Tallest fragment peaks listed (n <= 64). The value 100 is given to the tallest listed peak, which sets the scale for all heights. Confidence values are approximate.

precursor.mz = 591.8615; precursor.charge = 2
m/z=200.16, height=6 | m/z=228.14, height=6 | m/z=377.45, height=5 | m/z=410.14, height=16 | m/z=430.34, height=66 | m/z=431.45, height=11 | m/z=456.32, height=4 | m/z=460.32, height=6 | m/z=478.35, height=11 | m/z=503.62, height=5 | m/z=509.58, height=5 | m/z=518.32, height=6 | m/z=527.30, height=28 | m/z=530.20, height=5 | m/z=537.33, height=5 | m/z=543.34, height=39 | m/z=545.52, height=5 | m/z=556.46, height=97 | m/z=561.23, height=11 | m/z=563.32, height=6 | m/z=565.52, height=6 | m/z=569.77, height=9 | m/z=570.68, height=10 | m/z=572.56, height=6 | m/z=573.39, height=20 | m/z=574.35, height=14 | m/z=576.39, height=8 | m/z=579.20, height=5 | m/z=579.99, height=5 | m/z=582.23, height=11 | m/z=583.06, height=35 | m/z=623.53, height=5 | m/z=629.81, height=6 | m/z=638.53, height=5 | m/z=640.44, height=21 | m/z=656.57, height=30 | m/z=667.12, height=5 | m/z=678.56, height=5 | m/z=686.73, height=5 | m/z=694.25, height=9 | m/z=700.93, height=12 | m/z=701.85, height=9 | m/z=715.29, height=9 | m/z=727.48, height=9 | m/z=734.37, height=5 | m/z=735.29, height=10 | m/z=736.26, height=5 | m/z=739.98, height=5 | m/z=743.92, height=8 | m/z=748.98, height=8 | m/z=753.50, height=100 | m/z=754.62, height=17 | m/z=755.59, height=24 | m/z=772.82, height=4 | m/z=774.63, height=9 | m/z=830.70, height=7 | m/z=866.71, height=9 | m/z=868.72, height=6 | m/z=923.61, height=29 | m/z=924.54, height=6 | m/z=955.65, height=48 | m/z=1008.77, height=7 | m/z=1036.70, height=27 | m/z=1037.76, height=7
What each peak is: 753.50 b7, 430.34 y4, 543.34 y10(2+), 583.06 prec-H2O(2+), 923.61 b9, 527.30 y5-H2O, 1036.70 b10, 754.62 b7 isotope, 431.45 y4 isotope, 866.71 b8, 1008.77 a10, 1037.76 b10 isotope, 830.70 y8, 924.54 b9 isotope, 545.52 y5, 638.53 b6, 537.33 b5
Likeliest peptide: (+26.02)-AVRALTDLGIK
Confidence: doubtful
Neutral mass: 1181.708 Da

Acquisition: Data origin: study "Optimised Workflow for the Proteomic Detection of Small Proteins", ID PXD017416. The analysed material came from Bacillus subtilis subsp. subtilis str. 168. Conditions of this sample: strain: 168 trp+; material: cells (intracellular proteins); extract: Lys-C digest; method: LTQ Orbitrap Elite, CID. Ions fragmented via CID. The fragment scans are low resolution (about ±0.5 m/z).